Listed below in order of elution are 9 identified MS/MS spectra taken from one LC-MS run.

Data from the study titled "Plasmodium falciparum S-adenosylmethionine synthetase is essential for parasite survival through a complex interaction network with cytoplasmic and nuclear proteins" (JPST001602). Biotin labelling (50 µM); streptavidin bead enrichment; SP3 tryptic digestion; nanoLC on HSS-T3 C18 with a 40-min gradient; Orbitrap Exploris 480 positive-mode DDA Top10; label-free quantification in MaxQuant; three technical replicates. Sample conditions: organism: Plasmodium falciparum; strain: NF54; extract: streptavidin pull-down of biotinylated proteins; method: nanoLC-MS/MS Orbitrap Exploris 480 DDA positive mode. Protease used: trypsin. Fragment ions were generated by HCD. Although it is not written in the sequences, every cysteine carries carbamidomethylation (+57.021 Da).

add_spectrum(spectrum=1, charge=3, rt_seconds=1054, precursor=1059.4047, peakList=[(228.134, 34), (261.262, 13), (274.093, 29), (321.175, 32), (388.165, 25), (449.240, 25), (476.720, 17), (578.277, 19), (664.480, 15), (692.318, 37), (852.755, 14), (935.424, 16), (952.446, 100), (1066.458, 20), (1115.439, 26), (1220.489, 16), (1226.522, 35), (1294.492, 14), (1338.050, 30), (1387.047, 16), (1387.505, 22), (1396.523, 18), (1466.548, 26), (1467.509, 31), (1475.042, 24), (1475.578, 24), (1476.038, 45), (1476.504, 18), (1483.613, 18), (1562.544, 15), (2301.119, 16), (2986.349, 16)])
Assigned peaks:
* 321.175 = y3 +SSK
* 449.240 = y4 +Q
* 578.277 = y5 +E
* 692.318 = y6 +N
* 952.446 = y8 +PY
* 476.720 = y8 2+
* 1226.522 = y10 +CN
* 1483.613 = y12 +QE
* 1115.439 = y18 2+
* 1475.042 = y24 2+
* 228.134 = b2 +NL
* 388.165 = b3 +C
* 935.424 = y8-NH3
* 1466.548 = y24-NH3 2+
Best match: NLCDSNNEGNYHCDQECNPYNEQSSK
Est. probability: 90%
Lower-ranked matches: -
Elemental formula: C124H182N40O53S3
Calculated monoisotopic mass: 3175.1938 Da
Matched intensity: 54%
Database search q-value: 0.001
Order not shown by the fragments: N1-L2, D4-E8, G9-D14, Q15-E16, C17-N18, P19-Y20, S24-K26

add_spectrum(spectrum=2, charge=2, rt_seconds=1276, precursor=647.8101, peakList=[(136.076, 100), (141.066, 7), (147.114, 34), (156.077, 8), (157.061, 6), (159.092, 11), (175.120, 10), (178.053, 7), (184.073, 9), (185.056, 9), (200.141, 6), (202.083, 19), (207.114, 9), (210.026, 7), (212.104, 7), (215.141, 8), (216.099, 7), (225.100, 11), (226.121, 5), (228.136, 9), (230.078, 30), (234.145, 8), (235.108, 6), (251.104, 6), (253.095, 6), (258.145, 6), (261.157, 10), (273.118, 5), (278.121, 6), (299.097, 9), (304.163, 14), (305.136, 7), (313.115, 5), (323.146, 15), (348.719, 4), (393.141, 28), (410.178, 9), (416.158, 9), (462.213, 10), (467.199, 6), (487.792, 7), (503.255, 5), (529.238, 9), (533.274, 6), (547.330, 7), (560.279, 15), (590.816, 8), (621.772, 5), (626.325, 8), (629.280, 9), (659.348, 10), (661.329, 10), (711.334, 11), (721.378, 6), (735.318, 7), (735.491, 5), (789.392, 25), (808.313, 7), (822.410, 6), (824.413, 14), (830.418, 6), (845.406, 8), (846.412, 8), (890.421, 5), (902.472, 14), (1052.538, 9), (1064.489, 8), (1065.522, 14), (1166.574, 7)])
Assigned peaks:
* 147.114 = y1 +K
* 261.157 = y2 +N
* 626.325 = y5 +DHI
* 789.392 = y6 +Y
* 902.472 = y7 +L
* 533.274 = y8 2+ +Y
* 230.078 = b2 +ND
* 393.141 = b3 +Y
* 202.083 = a2
* 416.158 = internal YDH
* 529.238 = internal LYDH
* 136.076 = immonium Y
Best match: NDYLYDHINK
Est. probability: 99%
Lower-ranked matches: -
Elemental formula: C58H83N15O19
Calculated monoisotopic mass: 1293.5990 Da
Matched intensity: 39%
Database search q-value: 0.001
Order not shown by the fragments: N1-D2, D6-I8

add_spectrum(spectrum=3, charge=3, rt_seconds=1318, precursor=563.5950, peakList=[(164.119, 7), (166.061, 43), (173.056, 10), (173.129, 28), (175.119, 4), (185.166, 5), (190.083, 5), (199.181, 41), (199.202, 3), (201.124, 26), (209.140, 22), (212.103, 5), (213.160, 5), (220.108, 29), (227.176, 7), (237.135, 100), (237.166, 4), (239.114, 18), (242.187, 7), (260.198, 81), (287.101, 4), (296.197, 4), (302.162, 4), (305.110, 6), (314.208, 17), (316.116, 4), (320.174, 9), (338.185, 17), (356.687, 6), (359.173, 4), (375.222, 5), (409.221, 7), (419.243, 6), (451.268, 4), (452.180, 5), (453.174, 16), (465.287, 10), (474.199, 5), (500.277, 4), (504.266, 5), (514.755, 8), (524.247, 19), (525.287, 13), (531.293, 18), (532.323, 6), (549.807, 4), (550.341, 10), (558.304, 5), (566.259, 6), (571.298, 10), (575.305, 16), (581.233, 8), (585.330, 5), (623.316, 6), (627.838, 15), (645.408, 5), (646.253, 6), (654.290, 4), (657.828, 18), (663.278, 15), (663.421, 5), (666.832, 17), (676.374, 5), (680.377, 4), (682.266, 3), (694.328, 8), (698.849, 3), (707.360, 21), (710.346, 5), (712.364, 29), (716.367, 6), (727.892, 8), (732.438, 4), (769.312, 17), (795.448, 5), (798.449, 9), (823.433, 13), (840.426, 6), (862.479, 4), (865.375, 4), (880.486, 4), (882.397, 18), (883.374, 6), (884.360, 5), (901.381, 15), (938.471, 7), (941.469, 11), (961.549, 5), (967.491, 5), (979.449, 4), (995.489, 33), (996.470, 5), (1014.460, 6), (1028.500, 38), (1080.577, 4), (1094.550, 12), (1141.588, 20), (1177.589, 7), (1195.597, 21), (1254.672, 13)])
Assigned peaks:
* 175.119 = y1 +R
* 409.221 = y3 +FS
* 524.247 = y4 +D
* 623.316 = y5 +V
* 710.346 = y6 +S
* 581.233 = b5
* 694.328 = b6 +L
* 865.375 = b8 +GN
Best match: DVHDNLGNNSVDFSR
Est. probability: 90%
Lower-ranked matches: -
Elemental formula: C69H105N23O27
Calculated monoisotopic mass: 1687.7550 Da
Matched intensity: 5%
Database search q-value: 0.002
Order not shown by the fragments: D1-N5, G7-N8, F13-S14
Another precursor seems to contribute: VHTVLISTQHAEDIK, charge 3, m/z 564.31; its peaks: b2 237.135, y2 260.198, b3 338.185, y3 375.222, y4 504.266, y5 575.305, b6 663.421, y6 712.364, y7 840.426, y8 941.469, y9 1028.500, y10 1141.588, y11 1254.672

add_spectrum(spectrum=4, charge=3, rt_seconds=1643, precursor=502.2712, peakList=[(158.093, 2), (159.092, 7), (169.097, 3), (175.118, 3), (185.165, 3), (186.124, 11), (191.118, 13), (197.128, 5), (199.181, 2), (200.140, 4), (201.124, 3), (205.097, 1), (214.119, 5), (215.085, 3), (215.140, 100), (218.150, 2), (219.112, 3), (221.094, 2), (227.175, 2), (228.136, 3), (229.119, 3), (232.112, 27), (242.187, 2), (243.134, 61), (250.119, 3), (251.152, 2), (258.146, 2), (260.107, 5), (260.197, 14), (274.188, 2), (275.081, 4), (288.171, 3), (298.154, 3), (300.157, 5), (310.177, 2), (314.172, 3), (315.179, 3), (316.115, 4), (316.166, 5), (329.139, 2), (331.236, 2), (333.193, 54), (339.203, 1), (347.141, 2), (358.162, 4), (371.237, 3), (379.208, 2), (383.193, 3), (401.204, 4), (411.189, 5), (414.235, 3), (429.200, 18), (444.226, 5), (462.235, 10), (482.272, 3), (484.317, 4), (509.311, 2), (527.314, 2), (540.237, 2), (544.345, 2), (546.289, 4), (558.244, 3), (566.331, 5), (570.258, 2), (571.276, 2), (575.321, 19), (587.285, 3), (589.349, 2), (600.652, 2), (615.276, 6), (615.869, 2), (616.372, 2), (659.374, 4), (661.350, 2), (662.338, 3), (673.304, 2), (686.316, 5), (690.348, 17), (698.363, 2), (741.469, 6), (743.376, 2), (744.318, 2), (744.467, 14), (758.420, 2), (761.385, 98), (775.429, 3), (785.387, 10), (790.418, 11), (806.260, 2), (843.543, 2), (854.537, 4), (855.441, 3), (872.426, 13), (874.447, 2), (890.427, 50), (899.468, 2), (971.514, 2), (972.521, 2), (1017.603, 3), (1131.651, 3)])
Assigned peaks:
* 260.197 = y2 +LK
* 741.469 = y6
* 371.237 = y6 2+
* 854.537 = y7 +I
* 1017.603 = y8 +Y
* 509.311 = y8 2+
* 1131.651 = y9 +N
* 566.331 = y9 2+
* 615.869 = y10 2+ +V
* 275.081 = b2 +NC
* 242.187 = y2-H2O
* 616.372 = y10 2+ M+1
Best match: NCVNYIIRPDLK
Est. probability: 90%
Lower-ranked matches: -
Elemental formula: C66H109N19O19S
Calculated monoisotopic mass: 1503.7868 Da
Matched intensity: 6%
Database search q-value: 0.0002
Order not shown by the fragments: N1-C2, I7-D10, L11-K12
Another precursor seems to contribute: LEADLEWK, charge 2, m/z 502.26; its peaks: b2 243.134, b3 314.172, y2 333.193, b4 429.200, y3 462.235, y4 575.321, y5 690.348, y6 761.385, y7 890.427

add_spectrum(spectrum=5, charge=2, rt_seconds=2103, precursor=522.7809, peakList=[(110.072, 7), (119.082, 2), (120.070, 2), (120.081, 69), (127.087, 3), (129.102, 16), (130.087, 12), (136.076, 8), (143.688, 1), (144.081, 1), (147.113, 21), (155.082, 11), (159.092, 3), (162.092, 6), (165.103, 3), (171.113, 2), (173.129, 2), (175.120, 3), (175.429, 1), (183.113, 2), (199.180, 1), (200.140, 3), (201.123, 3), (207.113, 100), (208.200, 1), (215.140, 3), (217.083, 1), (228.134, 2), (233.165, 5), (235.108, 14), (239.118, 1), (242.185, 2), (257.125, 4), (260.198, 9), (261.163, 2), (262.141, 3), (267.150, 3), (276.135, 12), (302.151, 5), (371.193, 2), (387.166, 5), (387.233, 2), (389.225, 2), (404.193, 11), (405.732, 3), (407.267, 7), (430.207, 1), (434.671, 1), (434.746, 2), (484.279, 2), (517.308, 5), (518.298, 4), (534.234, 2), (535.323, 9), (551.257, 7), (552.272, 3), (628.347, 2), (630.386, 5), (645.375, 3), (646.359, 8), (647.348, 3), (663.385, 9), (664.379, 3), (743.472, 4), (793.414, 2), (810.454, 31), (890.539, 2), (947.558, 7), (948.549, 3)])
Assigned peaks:
* 147.113 = y1 +K
* 260.198 = y2 +I
* 407.267 = y3 +F
* 535.323 = y4 +Q
* 663.385 = y5 +Q
* 810.454 = y6 +F
* 405.732 = y6 2+
* 235.108 = b2 +SF
* 129.102 = y1-H2O
* 130.087 = y1-NH3
* 242.185 = y2-H2O
* 518.298 = y4-NH3
* 646.359 = y5-NH3
* 207.113 = a2
* 233.165 = internal FI-CO
* 257.125 = internal QQ
* 261.163 = internal FI
* 276.135 = internal FQ
* 404.193 = internal FQQ
* 120.081 = immonium F
Best match: SFFQQFIK
Est. probability: 99%
Lower-ranked matches: -
Elemental formula: C52H73N11O12
Calculated monoisotopic mass: 1043.5440 Da
Matched intensity: 69%
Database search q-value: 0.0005
Order not shown by the fragments: S1-F2

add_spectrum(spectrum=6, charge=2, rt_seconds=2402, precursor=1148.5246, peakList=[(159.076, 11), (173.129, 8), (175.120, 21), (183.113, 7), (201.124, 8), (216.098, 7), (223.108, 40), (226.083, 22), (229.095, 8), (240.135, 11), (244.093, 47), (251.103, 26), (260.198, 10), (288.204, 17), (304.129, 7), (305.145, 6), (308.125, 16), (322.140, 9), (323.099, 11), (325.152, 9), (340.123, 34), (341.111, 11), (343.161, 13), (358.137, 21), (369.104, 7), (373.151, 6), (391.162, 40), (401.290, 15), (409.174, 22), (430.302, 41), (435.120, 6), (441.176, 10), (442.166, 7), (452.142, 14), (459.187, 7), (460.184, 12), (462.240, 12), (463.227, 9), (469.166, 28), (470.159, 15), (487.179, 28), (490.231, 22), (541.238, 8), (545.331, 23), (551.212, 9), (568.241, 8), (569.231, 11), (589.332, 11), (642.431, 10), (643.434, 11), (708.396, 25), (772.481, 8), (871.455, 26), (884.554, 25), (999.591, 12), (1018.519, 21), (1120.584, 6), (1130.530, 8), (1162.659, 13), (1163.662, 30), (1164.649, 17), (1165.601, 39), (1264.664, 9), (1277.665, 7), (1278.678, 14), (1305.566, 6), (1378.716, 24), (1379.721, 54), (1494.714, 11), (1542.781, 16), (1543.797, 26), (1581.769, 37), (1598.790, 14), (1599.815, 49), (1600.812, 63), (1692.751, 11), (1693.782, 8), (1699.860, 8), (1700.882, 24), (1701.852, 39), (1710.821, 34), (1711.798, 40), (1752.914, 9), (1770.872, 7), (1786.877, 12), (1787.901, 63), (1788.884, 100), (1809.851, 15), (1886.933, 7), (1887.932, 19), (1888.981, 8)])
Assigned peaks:
* 260.198 = y2 +IK
* 430.302 = y4 +GL
* 545.331 = y5 +D
* 708.396 = y6 +Y
* 871.455 = y7 +Y
* 1018.519 = y8 +F
* 1165.601 = y9 +F
* 1264.664 = y10 +V
* 1494.714 = y12 +DD
* 1581.769 = y13 +S
* 1710.821 = y14 +E
* 1809.851 = y15 +V
* 244.093 = b2 +EN
* 358.137 = b3 +N
* 487.179 = b4 +E
* 1693.782 = y14-NH3
* 226.083 = b2-H2O
* 340.123 = b3-H2O
* 341.111 = b3-NH3
* 469.166 = b4-H2O
* 470.159 = b4-NH3
* 568.241 = b5-H2O
* 569.231 = b5-NH3
* 216.098 = a2
* 459.187 = a4
* 325.152 = internal NEV-H2O
* 343.161 = internal NEV
Best match: ENNEVESDDVFFYYDGLIK
Est. probability: 99%
Lower-ranked matches: -
Elemental formula: C104H146N22O37
Calculated monoisotopic mass: 2295.0219 Da
Matched intensity: 32%
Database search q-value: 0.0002
Order not shown by the fragments: E1-N2, G16-L17, I18-K19

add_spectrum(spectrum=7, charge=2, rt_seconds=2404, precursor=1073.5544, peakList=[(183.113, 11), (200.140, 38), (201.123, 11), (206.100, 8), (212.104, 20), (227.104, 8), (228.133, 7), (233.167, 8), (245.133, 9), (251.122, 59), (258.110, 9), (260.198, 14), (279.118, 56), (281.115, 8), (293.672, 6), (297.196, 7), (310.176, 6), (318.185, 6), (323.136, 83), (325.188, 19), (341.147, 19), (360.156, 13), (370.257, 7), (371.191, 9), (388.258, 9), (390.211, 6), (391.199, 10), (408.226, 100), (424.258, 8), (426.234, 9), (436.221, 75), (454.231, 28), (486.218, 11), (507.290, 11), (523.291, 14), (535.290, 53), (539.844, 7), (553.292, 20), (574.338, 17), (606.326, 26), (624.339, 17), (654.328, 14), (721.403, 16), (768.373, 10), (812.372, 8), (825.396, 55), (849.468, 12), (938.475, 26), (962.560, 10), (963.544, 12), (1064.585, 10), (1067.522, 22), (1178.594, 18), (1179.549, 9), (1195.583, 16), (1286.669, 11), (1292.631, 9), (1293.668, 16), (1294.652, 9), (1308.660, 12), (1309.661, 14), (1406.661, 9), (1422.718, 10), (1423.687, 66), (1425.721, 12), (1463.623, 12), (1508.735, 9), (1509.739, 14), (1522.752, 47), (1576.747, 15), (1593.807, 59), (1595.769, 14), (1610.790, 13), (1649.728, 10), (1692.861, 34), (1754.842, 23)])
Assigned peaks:
* 523.291 = y4
* 654.328 = y5 +M
* 768.373 = y6 +N
* 825.396 = y7 +G
* 938.475 = y8 +I
* 1067.522 = y9 +E
* 1195.583 = y10 +Q
* 1308.660 = y11 +L
* 1423.687 = y12 +D
* 1522.752 = y13 +V
* 1593.807 = y14 +A
* 1692.861 = y15 +V
* 227.104 = b2 +EP
* 341.147 = b3 +N
* 454.231 = b4 +I
* 553.292 = b5 +V
* 624.339 = b6 +A
* 1406.661 = y12-NH3
* 1576.747 = y14-NH3
* 323.136 = b3-H2O
* 436.221 = b4-H2O
* 535.290 = b5-H2O
* 606.326 = b6-H2O
* 426.234 = a4
* 200.140 = internal NI-CO
* 212.104 = internal PN
* 228.133 = internal NI
* 258.110 = internal QE
* 325.188 = internal PNI
* 371.191 = internal LQE
* 424.258 = internal PNIV
* 486.218 = internal DLQE
* 1309.661 = y11 M+1
Best match: EPNIVAVDLQEIGNMNYVK
Est. probability: 99%
Lower-ranked matches: -
Elemental formula: C94H152N24O31S
Calculated monoisotopic mass: 2145.0776 Da
Matched intensity: 57%
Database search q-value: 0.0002
Order not shown by the fragments: E1-P2, N16-K19

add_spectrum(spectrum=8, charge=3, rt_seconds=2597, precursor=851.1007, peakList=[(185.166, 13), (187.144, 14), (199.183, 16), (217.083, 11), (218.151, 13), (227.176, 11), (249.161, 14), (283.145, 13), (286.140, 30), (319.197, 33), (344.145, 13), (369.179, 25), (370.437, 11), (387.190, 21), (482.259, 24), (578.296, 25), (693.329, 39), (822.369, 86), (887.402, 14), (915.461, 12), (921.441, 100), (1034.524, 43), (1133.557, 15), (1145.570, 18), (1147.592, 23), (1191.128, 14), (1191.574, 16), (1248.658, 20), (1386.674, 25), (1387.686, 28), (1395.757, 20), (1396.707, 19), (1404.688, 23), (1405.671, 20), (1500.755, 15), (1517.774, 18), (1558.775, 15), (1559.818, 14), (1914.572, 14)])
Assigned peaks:
* 218.151 = y2 +AK
* 319.197 = y3 +T
* 578.296 = y5 +MQ
* 693.329 = y6 +D
* 822.369 = y7 +E
* 921.441 = y8 +V
* 1034.524 = y9 +I
* 1147.592 = y10 +L
* 1248.658 = y11 +T
* 1558.775 = y13 +YF
* 286.140 = b3 +AVD
* 387.190 = b4 +T
* 1404.688 = b12
* 1517.774 = b13 +L
* 369.179 = b4-H2O
* 482.259 = b5-H2O
* 1386.674 = b12-H2O
* 1500.755 = b13-NH3
* 199.183 = internal IL-CO
* 217.083 = internal DT
* 227.176 = internal IL
* 344.145 = internal VED
* 1387.686 = b12-H2O M+1
Best match: AVDTILENHYFTLIVEDMQTAK
Est. probability: 99%
Lower-ranked matches: -
Elemental formula: C114H179N27O37S
Calculated monoisotopic mass: 2550.2676 Da
Matched intensity: 73%
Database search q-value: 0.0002
Order not shown by the fragments: A1-D3, I5-H9, Y10-F11, M18-Q19, A21-K22

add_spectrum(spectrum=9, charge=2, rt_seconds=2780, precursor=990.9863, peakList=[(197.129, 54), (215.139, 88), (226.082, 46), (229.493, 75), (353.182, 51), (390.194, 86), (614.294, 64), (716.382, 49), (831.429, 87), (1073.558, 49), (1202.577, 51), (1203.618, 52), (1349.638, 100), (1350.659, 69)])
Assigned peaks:
* 390.194 = y3 +NEK
* 716.382 = y6 +NLV
* 831.429 = y7 +D
* 1073.558 = y9 +EI
* 1202.577 = y10 +E
* 1349.638 = y11 +F
* 353.182 = b3-H2O
* 614.294 = b5-H2O
* 215.139 = a2
Best match: EIQNFFEEIDNLVNEK
Est. probability: 90%
Lower-ranked matches: -
Elemental formula: C88H133N21O31
Calculated monoisotopic mass: 1979.9476 Da
Matched intensity: 68%
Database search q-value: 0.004
Order not shown by the fragments: E1-F5, E8-I9, N11-V13, N14-K16